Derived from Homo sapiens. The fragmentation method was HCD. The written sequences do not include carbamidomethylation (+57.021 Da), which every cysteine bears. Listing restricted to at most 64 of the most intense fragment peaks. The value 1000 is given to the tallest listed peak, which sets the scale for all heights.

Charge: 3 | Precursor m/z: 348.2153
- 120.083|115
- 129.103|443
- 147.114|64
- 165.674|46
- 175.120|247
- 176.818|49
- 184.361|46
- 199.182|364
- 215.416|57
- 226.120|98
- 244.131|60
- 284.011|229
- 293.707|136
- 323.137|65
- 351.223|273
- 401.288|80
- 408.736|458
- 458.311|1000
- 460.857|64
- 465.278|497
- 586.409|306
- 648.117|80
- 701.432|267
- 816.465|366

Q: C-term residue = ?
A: Arginine (R).

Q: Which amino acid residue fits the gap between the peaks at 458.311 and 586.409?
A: The difference is 128.098, which corresponds to lysine (K), residue mass 128.095.

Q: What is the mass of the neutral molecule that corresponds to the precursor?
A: The neutral mass is 1041.624 Da, from (m/z − 1.00728) × 3.

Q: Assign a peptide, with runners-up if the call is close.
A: IIDDKGILR
Est. probability: 0.99

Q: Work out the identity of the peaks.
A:
y1: 175.120
a2: 199.182
int(DK): 244.131
y5(2+): 293.707
y6(2+): 351.223
y3: 401.288
y7(2+): 408.736
y4: 458.311
y8(2+): 465.278
y5: 586.409
y6: 701.432
y7: 816.465

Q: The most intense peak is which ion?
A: The m/z 458.311 peak is y4, meaning the last 4 residues (GILR), charge 1+.

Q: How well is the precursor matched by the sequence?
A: The calculated value is m/z 348.2134, and the resulting error is +5.6 ppm.